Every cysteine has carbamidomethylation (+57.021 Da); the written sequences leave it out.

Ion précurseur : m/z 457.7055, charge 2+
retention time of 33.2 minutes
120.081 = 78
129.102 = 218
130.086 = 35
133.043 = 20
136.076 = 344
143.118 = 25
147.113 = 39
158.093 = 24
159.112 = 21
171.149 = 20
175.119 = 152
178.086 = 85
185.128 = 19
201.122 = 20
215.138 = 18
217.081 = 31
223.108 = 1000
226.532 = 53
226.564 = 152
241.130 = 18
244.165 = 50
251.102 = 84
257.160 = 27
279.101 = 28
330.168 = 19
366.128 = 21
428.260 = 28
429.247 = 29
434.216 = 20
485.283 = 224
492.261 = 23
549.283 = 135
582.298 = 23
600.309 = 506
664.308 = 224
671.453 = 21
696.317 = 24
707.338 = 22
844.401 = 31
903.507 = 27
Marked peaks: 175.119: y1 | 492.261: y4 | 549.283: y5 | 664.308: y6 | 251.102: b2 | 366.128: b3 | 158.093: y1-NH3 | 428.260: y4-CH4SO | 485.283: y5-CH4SO | 600.309: y6-CH4SO | 223.108: a2 | 136.076: imm Y
Ranked matches:
- SYDGGLM[Oxidation]R - 98%
Modified residues: oxidation on M7
Formula: C37H59N11O14S
Calculated mass: 913.3964 Da
Precursor mass error: +0.1 ppm
Matched intensity: 70%
Protein match: ABC-type sugar transport system, periplasmic component (Ferpe_1216, H9UCR1)
Position in protein: 188-195
Species: Fervidobacterium pennivorans
Neutral mass: 913.396 Da
Peptide ends: one end was not made by the enzyme

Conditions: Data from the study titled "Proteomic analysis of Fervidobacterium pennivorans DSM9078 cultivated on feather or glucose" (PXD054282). Taxon: Fervidobacterium pennivorans DSM 9078. Recorded for this sample: strain: DSM 9078; genome: CP003260. Cleavage enzyme: trypsin. MS instrument: Orbitrap Exploris 480.